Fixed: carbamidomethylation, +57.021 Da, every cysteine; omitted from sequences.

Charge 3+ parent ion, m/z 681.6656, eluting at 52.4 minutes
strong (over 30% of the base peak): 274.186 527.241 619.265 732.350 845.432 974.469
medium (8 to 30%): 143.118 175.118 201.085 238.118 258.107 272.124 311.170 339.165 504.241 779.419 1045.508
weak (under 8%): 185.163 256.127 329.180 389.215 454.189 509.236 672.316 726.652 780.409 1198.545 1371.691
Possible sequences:
* EAGVDSLPGTAAEILDDDVR [0.99]
PTMs: none
Formula: C85H139N23O35
Precursor mass error: -2.7 ppm
Matched intensity: 86%
Bonds covered: 12 of 19
Taxon: Amycolatopsis mediterranei
Precursor neutral mass: 2041.975 Da
Order not fixed by the main ion series: E1-A2, V4-L7, P8-A11
Identified fragments:
y1 175.118
y2 274.186
y3 389.215
y4 504.241
y5 619.265
y6 732.350
y7 845.432
y8 974.469
y9 1045.508
b2 201.085
b3 258.107
b7 672.316
b13 1198.545
b4-18 339.165
b5-18 454.189
int(PGT-18) 238.118
int(PGT) 256.127
int(GVD) 272.124
int(PGTAAE) 527.241

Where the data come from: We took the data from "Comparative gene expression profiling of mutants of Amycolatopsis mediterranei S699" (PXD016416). Sample species: Amycolatopsis mediterranei S699. The sample: material: cells. The peptides come from proteins digested with trypsin. The spectra were recorded on Q Exactive.